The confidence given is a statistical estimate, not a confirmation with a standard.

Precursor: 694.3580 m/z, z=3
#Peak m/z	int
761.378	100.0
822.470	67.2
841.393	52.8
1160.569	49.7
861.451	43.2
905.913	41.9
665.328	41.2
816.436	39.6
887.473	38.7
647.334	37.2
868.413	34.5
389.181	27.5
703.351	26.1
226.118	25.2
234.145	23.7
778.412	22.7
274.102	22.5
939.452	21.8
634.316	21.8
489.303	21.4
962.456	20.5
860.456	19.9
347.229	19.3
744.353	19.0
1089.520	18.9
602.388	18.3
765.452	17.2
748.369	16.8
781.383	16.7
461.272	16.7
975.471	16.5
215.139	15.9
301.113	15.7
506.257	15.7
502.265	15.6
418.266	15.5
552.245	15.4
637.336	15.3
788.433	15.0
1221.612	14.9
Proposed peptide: LPQYYLTLNDVNGENISK (confident)
Chemical formula: C93H145N23O31
Calculated monoisotopic mass: 2080.0477 Da
Intensity explained: 42%
Bonds covered: 11 of 17
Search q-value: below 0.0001
Precursor neutral mass: 2080.052 Da
Peak annotations: 234.15 = y2+ | 301.11 = internal NGE | 347.23 = y3+ | 389.18 = internal PQY | 461.27 = y4+ | 502.27 = b4+ | 552.25 = internal PQYY | 637.34 = a5+ | 647.33 = y6+ | 665.33 = b5+ | 744.35 = y7-NH3+ | 761.38 = y7+ | 778.41 = b6+ | 861.45 = b7-H2O+ | 975.47 = y9+ | 1089.52 = y10+ | 1221.61 = b10+
Looks chimeric with: AVNRDFLATGDVGYLAASIK/3 at m/z 694.38, with 418.27 = y4+ | 489.30 = y5+ | 602.39 = y6+ | 703.35 = b6+ | 765.45 = y7+ | 816.44 = b7+ | 822.47 = y8+ | 887.47 = b8+ | 1160.57 = b11+

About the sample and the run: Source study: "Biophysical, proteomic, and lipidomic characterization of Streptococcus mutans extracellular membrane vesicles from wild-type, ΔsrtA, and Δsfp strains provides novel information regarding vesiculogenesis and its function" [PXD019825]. Source organism: Streptococcus mutans serotype C. Conditions of this sample: material: cytoplasmic membrane; medium: Terleckyj defined medium; genotype: srtA deletion. The protease here was trypsin. The experiment used Q Exactive HF as its mass spectrometer.